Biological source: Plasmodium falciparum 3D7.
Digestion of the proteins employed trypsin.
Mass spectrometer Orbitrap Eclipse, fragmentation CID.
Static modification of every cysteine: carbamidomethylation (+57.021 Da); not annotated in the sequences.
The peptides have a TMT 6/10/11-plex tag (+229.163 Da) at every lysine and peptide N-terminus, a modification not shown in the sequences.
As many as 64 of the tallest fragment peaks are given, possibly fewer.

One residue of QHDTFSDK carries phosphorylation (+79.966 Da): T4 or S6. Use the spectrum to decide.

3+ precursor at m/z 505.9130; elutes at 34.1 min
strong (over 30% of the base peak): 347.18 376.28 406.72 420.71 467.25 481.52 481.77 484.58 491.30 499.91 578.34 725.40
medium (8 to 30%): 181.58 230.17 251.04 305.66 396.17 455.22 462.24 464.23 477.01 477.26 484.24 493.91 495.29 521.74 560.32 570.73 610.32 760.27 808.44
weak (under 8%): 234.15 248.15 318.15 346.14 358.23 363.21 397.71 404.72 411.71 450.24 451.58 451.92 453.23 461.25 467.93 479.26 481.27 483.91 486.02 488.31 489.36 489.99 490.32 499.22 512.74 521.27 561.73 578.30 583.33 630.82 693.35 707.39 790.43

For b4^2 at 396.17, y3 at 578.34 and y4 at 725.40, T4 gives a match and placement on S6 gives none. So it is T4: QHDT(ph)FSDK.

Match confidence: very high
Peak annotations:
* 578.34 = y3
* 347.18 = b4-H3PO4^2
* 420.71 = b5-H3PO4^2
* 491.30 = y2
* 376.28 = y1
* 499.91 = precursor-H2O^3
* 725.40 = y4
* 305.66 = b3^2
* 396.17 = b4^2
* 495.29 = b2
* 464.23 = b6-H3PO4^2
* 570.73 = b7^2
* 462.24 = y6-H3PO4^2
* 521.74 = b7-H3PO4^2
* 560.32 = y3-H2O
* 808.44 = y5-H3PO4
* 610.32 = b3
* 230.17 = whole tag
* 404.72 = y5-H3PO4^2
* 693.35 = b4-H3PO4
* 248.15 = b2^2
* 358.23 = b1
* 561.73 = b7-H2O^2
* 707.39 = y4-H2O
* 363.21 = y4^2